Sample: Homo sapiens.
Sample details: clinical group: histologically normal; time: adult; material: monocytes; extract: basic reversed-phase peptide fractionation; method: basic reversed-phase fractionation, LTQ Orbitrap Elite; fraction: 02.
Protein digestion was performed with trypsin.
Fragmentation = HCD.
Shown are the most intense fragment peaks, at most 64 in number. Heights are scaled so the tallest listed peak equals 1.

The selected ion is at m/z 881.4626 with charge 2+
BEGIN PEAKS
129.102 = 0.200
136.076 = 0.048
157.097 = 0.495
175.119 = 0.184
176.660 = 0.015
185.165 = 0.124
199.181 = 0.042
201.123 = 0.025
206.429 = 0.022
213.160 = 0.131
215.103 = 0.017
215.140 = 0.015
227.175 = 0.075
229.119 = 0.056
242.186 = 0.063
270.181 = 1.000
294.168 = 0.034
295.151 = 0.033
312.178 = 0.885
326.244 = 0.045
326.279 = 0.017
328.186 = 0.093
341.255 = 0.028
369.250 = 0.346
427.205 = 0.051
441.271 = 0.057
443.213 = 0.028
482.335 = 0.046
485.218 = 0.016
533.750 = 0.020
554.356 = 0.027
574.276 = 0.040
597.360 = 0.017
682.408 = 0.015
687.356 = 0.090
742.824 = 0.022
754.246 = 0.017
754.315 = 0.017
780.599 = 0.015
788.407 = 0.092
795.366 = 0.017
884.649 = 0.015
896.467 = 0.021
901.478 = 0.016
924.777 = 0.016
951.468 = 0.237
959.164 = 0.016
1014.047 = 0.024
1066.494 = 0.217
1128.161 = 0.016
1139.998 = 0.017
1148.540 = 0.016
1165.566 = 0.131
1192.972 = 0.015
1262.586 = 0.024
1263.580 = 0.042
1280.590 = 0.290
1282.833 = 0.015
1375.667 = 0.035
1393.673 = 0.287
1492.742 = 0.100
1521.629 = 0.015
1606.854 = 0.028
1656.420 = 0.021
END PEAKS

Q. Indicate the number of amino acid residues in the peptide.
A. Number of residues: 14.

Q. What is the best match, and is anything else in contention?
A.
1. [Carbamyl]-LLVLDVDYTLFDHR: secure, 99%

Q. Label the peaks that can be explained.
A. a1 (129.102) | imm. Y (136.076) | b1 (157.097) | y1 (175.119) | internal LV-CO (185.165) | internal LD-CO (201.123) | internal LV (213.160) | internal DV (215.103) | internal TL (215.140) | internal LD (229.119) | a2 (242.186) | b2 (270.181) | y2-H2O (294.168) | y2-NH3 (295.151) | y2 (312.178) | internal LVL (326.244) | internal VLD (328.186) | a3 (341.255) | b3 (369.250) | y3 (427.205) | internal LVLD (441.271) | internal LDVD (443.213) | b4 (482.335) | y8 2+ (533.750) | y4 (574.276) | b5 (597.360) | y5 (687.356) | y6 (788.407) | y7 (951.468) | y8 (1066.494) | y9-NH3 (1148.540) | y9 (1165.566) | y10-H2O (1262.586) | y10 (1280.590) | y11-H2O (1375.667) | y11 (1393.673) | y12 (1492.742)

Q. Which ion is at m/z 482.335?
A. You are looking at b4 at m/z 482.335, which corresponds to the first 4 residues (LLVL), charge 1+.

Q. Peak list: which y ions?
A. y1, y2, y3, y4, y5, y6, y7, y8, y9, y10, y11 and y12.